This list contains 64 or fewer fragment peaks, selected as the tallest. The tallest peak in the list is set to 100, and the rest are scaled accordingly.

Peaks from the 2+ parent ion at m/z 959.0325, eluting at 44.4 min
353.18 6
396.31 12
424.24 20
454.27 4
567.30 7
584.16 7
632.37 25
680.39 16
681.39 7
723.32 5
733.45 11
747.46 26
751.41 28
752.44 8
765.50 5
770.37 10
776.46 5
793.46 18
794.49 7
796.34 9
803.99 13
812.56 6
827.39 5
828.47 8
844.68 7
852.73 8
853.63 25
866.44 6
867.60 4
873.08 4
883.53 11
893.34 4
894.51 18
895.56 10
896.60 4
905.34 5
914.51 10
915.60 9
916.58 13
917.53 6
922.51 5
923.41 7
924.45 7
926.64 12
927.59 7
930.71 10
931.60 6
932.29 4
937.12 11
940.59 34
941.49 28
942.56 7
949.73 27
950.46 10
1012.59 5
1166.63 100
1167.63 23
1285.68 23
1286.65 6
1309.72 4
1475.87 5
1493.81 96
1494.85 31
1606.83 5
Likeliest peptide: APAALPTEPGPSPVPAFLGK
Confidence in the match: probable
Mods: none; Theoretical neutral mass: 1916.0407 Da; Explained intensity: 53%; Measured neutral mass: 1916.050 Da; Cleavage: one end was not made by the enzyme
What each peak is:
| m/z | ion |
|---|---|
| 1166.63 | y12 |
| 1493.81 | y15 |
| 1494.85 | y15 M+1 |
| 751.41 | b8 |
| 747.46 | y15++ |
| 632.37 | y6 |
| 1285.68 | b14 |
| 1167.63 | y12 M+1 |
| 424.24 | b5 |
| 803.99 | y16++ |
| 396.31 | a5 |
| 733.45 | b8-H2O |
| 914.51 | y19-H2O++ |
| 828.47 | y8 |
| 752.44 | b8 M+1 |
| 923.41 | y19++ |
| 1286.65 | b14 M+1 |
| 905.34 | b10 |
| 723.32 | a8 |
| 1012.59 | y10 |
| 1475.87 | y15-H2O |
| 1606.83 | y16 |

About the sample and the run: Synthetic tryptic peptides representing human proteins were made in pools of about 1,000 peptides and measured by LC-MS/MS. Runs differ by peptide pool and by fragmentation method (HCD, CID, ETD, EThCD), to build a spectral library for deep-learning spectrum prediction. Sample details: run type: standard; material: synthetic tryptic peptide pool. MS/MS on Orbitrap Fusion ETD, fragmentation by CID. Expect fragment mass errors of up to 0.5 m/z. The peptides are synthetic standards.